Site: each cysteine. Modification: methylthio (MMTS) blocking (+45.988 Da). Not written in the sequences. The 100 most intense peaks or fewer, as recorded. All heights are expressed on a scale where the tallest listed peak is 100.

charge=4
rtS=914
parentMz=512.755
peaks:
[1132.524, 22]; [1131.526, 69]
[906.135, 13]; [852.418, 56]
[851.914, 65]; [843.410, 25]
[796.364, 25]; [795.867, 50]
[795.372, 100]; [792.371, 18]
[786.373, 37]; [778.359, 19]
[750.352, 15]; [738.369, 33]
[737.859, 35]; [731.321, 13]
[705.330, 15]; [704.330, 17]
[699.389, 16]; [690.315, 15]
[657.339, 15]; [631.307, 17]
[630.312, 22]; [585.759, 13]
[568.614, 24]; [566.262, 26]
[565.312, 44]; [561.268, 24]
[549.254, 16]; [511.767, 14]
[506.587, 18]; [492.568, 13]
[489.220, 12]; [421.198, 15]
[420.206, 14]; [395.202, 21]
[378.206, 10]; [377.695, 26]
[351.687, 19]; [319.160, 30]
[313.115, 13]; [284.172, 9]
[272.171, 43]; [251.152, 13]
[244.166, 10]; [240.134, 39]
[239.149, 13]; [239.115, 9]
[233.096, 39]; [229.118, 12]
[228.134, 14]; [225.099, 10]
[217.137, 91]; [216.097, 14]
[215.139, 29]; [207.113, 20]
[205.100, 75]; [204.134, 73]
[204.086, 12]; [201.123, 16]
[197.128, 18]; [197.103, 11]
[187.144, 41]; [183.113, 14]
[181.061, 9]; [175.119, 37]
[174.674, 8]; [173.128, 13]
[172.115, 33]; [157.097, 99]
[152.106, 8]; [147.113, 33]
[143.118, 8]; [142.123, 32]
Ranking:
#1 ITMIDSQKPNQKDETN(deam)GK - 99%
Modified residues: deamidation on N16; Molecular formula: C84H142N24O33S; Monoisotopic mass: 2046.9892 Da; Explained intensity: 40%; Bond coverage: 12 of 17; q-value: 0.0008; Observed mass: 2046.991 Da; Order not fixed by the main ion series: I1-T2, S6-Q7, P9-Q11, K12-D13
Peak assignments: 147.113 y1; 204.134 y2; 319.160 y3; 420.206 y4; 549.254 y5; 792.371 y7; 1131.526 y10; 566.262 y10++; 630.312 y11++; 737.859 y13++; 795.372 y14++; 851.914 y15++; 215.139 b2; 786.373 y14-H2O++; 197.128 b2-H2O; 187.144 a2; 795.867 y14++ M+1; 796.364 y14++ M+2; 852.418 y15++ M+1; 1132.524 y10 M+1

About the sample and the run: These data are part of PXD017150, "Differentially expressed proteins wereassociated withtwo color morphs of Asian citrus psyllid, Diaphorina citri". Sample origin: Diaphorina citri. Digestion was done with trypsin. Acquisition was done on Q Exactive.